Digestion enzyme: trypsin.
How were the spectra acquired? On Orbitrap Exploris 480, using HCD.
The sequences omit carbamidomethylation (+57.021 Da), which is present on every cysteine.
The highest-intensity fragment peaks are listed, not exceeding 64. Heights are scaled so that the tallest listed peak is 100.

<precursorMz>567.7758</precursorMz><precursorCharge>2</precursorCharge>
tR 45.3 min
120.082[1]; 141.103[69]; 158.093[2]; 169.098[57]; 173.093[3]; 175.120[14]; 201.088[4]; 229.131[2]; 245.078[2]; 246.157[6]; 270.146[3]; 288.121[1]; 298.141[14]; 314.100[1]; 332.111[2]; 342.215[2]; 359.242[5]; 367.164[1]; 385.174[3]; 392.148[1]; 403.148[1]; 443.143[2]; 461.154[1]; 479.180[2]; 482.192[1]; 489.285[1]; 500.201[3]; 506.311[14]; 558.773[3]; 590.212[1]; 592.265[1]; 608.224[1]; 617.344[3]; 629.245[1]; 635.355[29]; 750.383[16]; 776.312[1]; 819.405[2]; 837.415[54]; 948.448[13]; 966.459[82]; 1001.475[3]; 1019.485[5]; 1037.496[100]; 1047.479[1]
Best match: PAESDEFLAR, 0.99
Modifications: none; Mass error: +1.5 ppm; Bonds covered: 9 of 9; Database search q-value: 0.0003; Precursor neutral mass: 1133.537 Da; Residues whose order the peaks leave open: none
Fragment ions:
120.082[1] = imm(F); 141.103[69] = a2; 158.093[2] = y1-NH3; 169.098[57] = b2; 173.093[3] = int(AE-CO); 175.120[14] = y1; 201.088[4] = int(AE); 229.131[2] = y2-NH3; 245.078[2] = int(DE); 246.157[6] = y2; 270.146[3] = a3; 288.121[1] = int(AES); 298.141[14] = b3; 314.100[1] = int(ESD-H2O); 332.111[2] = int(ESD); 342.215[2] = y3-NH3; 359.242[5] = y3; 367.164[1] = b4-H2O; 385.174[3] = b4; 392.148[1] = int(DEF); 403.148[1] = int(AESD); 443.143[2] = ?; 461.154[1] = int(ESDE); 479.180[2] = int(SDEF); 482.192[1] = b5-H2O; 489.285[1] = y4-NH3; 500.201[3] = b5; 506.311[14] = y4; 558.773[3] = prec-H2O++; 590.212[1] = ?; 592.265[1] = ?; 608.224[1] = ?; 617.344[3] = y5-H2O; 629.245[1] = b6; 635.355[29] = y5; 750.383[16] = y6; 776.312[1] = b7; 819.405[2] = y7-H2O; 837.415[54] = y7; 948.448[13] = y8-H2O; 966.459[82] = y8; 1001.475[3] = ?; 1019.485[5] = y9-H2O; 1037.496[100] = y9; 1047.479[1] = ?